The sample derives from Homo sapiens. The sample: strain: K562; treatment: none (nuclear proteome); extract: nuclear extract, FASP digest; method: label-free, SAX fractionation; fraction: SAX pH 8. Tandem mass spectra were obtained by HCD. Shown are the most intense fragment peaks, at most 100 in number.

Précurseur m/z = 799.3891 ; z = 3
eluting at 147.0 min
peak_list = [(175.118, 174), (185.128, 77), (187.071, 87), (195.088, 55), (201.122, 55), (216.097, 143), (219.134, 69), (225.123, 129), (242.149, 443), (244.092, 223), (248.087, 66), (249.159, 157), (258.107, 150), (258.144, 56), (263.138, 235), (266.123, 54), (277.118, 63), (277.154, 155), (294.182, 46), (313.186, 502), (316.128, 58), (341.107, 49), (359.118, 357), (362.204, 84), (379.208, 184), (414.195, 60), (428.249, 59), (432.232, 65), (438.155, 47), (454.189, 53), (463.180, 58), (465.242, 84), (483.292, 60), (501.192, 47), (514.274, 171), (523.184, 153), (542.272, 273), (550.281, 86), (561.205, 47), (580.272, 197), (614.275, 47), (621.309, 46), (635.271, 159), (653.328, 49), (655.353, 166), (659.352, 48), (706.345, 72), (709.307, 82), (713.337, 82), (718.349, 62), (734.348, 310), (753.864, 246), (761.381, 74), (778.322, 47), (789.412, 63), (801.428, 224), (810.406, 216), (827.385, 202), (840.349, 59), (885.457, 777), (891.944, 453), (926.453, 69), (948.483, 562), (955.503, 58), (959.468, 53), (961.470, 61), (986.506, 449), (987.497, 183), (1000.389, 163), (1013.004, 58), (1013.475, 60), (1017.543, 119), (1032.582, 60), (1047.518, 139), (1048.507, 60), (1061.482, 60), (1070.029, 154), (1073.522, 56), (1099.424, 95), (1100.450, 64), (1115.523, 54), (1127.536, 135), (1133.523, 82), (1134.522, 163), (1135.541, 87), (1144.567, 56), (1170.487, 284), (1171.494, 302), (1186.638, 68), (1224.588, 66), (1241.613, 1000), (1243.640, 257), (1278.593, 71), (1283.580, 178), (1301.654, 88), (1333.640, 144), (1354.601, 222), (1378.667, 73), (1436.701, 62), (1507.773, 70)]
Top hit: AADNQ[Deamidated]IYIAGHPAFVNYSTSQK, probability 0.85; AADN[Deamidated]QIYIAGHPAFVNYSTSQK, probability 0.15
Monoisotopic mass: 2395.1444 Da | Source protein: Heterogeneous nuclear ribonucleoprotein L (HNRNPL, P14866) | Location: 157-178 | Precursor neutral mass: 2395.145 Da | Order not fixed by the main ion series: S18-T19, Q21-K22
Ion assignments (best match): 362.20 is y3 | 550.28 is y5 | 713.34 is y6 | 827.39 is y7 | 414.20 is y7(2+) | 926.45 is y8 | 1073.52 is y9 | 1144.57 is y10 | 1241.61 is y11 | 621.31 is y11(2+) | 1378.67 is y12 | 718.35 is y13(2+) | 753.86 is y14(2+) | 810.41 is y15(2+) | 891.94 is y16(2+) | 948.48 is y17(2+) | 1013.00 is y18(2+) | 1070.03 is y19(2+) | 1127.54 is y20(2+) | 258.11 is b3 | 501.19 is b5 | 614.28 is b6 | 1061.48 is b20(2+) | 258.14 is y2-17 | 1224.59 is y11-17 | 242.15 is int IAG | 266.12 is int AGH | 359.12 is int DNQ[Deamidated] | 379.21 is int IAGH